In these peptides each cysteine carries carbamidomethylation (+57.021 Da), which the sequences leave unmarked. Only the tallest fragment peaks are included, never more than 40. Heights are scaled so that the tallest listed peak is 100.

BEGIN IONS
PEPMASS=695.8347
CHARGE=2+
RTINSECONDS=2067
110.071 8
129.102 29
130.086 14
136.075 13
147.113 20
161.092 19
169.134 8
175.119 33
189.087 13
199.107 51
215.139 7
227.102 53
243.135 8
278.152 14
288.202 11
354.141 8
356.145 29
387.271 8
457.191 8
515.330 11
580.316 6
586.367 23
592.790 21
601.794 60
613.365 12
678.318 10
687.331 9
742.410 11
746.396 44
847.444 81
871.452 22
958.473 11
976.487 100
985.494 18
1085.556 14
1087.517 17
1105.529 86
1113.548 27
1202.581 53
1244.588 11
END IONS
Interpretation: TSPEETCAQVIR
ID confidence: 0.99
Elemental formula: C56H95N17O22S | Intensity explained: 73% | Bond coverage: 10 of 11 | Protein match: ATPase family AAA domain-containing protein 2 (ATAD2, Q6PL18) | Observed mass: 1389.655 Da | Order not shown by the fragments: T1-S2
Ions assigned: 161.092 a2, 175.119 y1, 189.087 b2, 199.107 int(PE-CO), 227.102 int(PE), 288.202 y2, 356.145 int(PEE), 387.271 y3, 457.191 int(PEET), 515.330 y4, 586.367 y5, 592.790 y10-H2O^2, 601.794 y10^2, 746.396 y6, 847.444 y7, 958.473 y8-H2O, 976.487 y8, 1087.517 y9-H2O, 1105.529 y9, 1202.581 y10

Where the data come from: The sample was prepared from Homo sapiens. Sample conditions: clinical group: histologically normal; time: adult; material: B cells; extract: basic reversed-phase peptide fractionation; method: basic reversed-phase fractionation, LTQ Orbitrap Elite; fraction: 18. Frag. method: HCD.